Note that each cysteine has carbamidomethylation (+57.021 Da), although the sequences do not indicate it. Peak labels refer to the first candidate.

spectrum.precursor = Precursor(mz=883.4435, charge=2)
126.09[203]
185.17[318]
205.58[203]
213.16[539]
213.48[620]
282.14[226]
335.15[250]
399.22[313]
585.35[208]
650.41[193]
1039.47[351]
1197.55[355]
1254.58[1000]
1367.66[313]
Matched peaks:
| m/z | ion |
|---|---|
| 126.09 | immonium K(ac)-NH3 |
| 185.17 | a2 |
| 213.16 | b2 |
| 335.15 | y2 |
| 399.22 | b4 |
| 1039.47 | y7 |
| 1197.55 | y9 |
| 1254.58 | y10 |
| 1367.66 | y11 |
Sequences that fit:
- VLGEIGGTEEYK(ac)ICR [high, 90%]
Modified residues: acetylation on K12 | Chemical formula: C76H124N20O26S | Theoretical neutral mass: 1764.8716 Da | Mass error: +0.5 ppm | Intensity explained: 72% | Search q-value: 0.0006 | From protein: ATP-citrate synthase (ACLY, P53396) | Position in protein: 715-729 | Organism: Homo sapiens | Cleavage: one end was not made by the enzyme | Residues the ladder does not order: V1-L2, G3-E4, G7-T8, E9-I13, C14-R15

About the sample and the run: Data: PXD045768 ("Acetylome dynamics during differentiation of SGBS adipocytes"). Sample organism: Homo sapiens. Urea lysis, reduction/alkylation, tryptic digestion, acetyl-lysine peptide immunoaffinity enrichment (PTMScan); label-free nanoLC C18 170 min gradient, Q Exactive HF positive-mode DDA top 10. Digestion of the proteins employed trypsin. Acquisition was done on Q Exactive HF.